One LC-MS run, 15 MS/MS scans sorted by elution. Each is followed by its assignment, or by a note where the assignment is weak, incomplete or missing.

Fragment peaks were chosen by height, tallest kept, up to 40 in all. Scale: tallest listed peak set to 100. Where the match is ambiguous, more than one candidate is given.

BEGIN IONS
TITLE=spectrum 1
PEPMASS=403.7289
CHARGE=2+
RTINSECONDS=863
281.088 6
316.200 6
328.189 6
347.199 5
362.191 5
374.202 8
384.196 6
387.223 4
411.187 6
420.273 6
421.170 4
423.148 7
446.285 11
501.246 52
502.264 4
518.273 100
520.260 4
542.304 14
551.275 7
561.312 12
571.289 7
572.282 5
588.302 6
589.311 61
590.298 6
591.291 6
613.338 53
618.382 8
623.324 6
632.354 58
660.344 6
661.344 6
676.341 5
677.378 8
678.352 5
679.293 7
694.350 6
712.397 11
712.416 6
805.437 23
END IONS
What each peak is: y5 at 551.28; b4 at 518.27; b5 at 589.31; b6 at 660.34; b4-NH3 at 501.25; b5-H2O at 571.29; b5-NH3 at 572.28; a5 at 561.31; a6 at 632.35
Top hit: RVFDAAK
ID confidence: toss-up

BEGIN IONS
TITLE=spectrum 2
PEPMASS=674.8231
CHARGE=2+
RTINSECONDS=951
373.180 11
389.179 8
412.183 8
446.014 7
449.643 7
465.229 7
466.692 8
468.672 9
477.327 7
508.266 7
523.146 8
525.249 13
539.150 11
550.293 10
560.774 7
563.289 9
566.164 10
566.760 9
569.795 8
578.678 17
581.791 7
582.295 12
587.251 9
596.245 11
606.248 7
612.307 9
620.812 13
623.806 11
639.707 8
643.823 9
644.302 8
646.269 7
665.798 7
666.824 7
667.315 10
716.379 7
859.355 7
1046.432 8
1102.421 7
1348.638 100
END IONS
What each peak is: nothing assigned
Top hit: no peptide assigned

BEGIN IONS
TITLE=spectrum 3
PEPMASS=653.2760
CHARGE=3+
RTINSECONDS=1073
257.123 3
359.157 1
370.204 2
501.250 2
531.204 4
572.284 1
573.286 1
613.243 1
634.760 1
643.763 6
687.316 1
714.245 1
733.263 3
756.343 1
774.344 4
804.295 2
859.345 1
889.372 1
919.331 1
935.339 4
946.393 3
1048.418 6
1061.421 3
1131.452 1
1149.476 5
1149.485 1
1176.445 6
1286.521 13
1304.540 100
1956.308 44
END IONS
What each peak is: nothing assigned
Top hit: unidentified
A peptide near this m/z would explain some peaks: KDDGDSDAMLTH/2 at m/z 652.77, with y2 at 257.12; b3 at 359.16; y4 at 501.25; b5 at 531.20; y5 at 572.28; y6 at 687.32; b7 at 733.26; y7 at 774.34; b8 at 804.30; y8 at 889.37; b9 at 935.34; y9 at 946.39; b10 at 1048.42; y10 at 1061.42; b11 at 1149.48; y11 at 1176.45

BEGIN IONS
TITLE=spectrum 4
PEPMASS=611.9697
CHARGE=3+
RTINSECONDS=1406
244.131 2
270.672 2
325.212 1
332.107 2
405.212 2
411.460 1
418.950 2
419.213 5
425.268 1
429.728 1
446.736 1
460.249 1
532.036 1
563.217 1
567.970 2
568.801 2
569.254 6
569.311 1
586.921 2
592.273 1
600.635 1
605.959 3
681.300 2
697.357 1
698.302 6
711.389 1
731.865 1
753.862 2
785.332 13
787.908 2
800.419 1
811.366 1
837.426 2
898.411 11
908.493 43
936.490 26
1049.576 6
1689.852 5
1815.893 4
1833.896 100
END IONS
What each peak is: nothing assigned
Top hit: unknown

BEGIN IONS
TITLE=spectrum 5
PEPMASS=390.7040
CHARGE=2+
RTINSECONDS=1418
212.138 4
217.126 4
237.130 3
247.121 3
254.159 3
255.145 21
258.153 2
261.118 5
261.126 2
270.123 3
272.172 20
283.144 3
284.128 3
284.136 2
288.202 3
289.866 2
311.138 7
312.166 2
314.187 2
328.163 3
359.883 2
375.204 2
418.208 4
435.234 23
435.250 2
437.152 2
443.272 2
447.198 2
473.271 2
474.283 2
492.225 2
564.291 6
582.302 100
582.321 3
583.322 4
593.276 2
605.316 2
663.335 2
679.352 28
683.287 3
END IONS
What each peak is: nothing assigned
Top hit: no peptide assigned

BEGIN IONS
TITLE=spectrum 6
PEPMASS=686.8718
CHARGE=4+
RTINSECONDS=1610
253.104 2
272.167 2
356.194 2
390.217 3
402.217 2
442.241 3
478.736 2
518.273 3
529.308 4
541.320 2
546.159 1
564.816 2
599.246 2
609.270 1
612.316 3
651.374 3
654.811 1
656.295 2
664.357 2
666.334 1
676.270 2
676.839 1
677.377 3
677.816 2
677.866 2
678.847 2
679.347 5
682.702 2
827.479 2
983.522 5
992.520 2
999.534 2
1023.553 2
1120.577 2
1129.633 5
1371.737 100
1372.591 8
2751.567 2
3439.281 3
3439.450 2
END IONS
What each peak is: nothing assigned
Top hit: not identified

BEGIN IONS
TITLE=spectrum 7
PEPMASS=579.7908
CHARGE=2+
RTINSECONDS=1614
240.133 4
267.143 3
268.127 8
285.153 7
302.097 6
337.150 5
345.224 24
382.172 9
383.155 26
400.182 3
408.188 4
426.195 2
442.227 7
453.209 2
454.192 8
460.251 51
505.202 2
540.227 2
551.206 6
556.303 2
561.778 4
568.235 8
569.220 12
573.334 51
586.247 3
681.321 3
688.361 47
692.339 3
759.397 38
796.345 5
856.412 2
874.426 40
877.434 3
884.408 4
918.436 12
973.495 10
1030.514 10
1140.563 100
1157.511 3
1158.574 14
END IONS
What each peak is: nothing assigned
Top hit: unknown

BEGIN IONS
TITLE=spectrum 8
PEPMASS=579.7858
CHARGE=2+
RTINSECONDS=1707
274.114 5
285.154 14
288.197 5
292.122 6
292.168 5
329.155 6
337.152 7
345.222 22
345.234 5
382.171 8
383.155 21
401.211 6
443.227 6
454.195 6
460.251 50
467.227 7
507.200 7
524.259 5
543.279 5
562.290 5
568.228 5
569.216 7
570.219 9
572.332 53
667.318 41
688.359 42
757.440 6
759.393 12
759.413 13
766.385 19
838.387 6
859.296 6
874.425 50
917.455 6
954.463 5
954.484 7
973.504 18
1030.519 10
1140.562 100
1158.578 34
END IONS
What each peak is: nothing assigned
Top hit: no reliable match

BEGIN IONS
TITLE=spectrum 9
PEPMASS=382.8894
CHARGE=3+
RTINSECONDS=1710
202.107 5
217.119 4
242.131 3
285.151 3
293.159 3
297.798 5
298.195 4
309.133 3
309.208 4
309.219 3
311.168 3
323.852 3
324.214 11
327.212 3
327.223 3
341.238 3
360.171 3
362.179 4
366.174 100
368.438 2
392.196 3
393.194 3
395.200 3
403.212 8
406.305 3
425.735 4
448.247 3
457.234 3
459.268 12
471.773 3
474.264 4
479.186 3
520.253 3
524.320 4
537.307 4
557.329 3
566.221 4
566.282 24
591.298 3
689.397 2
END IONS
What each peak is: nothing assigned
Top hit: no reliable match

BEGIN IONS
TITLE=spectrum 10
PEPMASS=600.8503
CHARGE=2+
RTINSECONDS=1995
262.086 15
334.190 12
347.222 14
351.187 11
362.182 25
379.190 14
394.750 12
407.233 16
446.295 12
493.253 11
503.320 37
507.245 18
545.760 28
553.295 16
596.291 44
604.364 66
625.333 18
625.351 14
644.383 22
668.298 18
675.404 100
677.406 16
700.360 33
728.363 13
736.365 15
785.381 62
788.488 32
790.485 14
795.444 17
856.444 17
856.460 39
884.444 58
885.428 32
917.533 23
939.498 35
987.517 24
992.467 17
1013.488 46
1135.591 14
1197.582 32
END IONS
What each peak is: nothing assigned
Top hit: unknown
A peptide near this m/z would explain some peaks: VEDREVGVEIATGVTVK/3 at m/z 600.99, with y4 at 446.30; y5 at 503.32; y6 at 604.36; y7 at 675.40; b6 at 728.36; b7 at 785.38; y8 at 788.49; b8 at 884.44; y9 at 917.53; b9 at 1013.49

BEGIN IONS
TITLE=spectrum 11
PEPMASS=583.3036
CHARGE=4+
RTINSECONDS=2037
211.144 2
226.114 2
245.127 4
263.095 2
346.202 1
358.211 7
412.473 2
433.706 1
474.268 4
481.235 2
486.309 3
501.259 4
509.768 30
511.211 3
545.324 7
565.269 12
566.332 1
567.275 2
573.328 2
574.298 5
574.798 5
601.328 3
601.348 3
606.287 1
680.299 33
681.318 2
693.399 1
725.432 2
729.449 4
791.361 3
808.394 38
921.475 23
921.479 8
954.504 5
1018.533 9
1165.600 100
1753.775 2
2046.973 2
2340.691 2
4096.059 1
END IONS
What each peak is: nothing assigned
Top hit: none found

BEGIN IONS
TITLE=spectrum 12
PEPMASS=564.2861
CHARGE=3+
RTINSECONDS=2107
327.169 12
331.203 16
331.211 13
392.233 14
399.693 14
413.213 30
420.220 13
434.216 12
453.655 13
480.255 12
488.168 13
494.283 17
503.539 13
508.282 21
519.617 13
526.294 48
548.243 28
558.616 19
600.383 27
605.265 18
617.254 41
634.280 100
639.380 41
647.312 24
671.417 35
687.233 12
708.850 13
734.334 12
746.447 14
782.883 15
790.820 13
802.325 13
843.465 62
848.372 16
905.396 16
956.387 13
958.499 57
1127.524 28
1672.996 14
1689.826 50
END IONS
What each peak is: nothing assigned
Top hit: none found

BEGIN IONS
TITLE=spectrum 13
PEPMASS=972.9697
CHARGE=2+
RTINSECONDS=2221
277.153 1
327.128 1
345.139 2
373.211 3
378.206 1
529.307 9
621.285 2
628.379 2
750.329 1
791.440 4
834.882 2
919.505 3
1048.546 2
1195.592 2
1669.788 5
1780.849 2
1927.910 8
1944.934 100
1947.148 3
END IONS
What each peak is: nothing assigned
Top hit: none found

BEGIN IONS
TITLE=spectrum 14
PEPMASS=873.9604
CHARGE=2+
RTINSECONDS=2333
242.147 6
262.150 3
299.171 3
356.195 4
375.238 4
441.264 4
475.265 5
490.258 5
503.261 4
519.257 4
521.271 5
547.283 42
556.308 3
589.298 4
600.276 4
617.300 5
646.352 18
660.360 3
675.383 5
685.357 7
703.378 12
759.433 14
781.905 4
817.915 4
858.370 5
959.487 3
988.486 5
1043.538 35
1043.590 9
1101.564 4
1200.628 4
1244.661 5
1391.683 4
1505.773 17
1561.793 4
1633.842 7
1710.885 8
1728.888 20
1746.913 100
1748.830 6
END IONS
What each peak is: nothing assigned
Top hit: unassigned
A peptide near this m/z would explain some peaks: AIGLSNFPSAQLEEAAK/2 at m/z 873.46, with b6 at 556.31; y6 at 660.36; b7 at 703.38; y10 at 1043.54; y13 at 1391.68; y15 at 1561.79

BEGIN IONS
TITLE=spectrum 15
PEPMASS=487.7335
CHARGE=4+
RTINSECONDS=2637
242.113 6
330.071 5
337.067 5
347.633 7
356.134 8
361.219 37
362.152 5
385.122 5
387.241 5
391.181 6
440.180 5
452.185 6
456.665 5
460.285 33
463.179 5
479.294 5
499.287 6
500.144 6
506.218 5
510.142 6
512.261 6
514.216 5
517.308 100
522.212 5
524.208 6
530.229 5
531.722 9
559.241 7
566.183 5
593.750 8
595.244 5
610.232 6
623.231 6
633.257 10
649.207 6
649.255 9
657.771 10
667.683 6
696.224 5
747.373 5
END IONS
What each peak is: nothing assigned
Top hit: not identified

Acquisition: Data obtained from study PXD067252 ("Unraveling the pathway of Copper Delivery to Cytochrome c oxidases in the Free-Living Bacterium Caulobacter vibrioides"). Sample organism: Caulobacter vibrioides NA1000. For digestion, trypsin was used. Acquired on timsTOF Pro.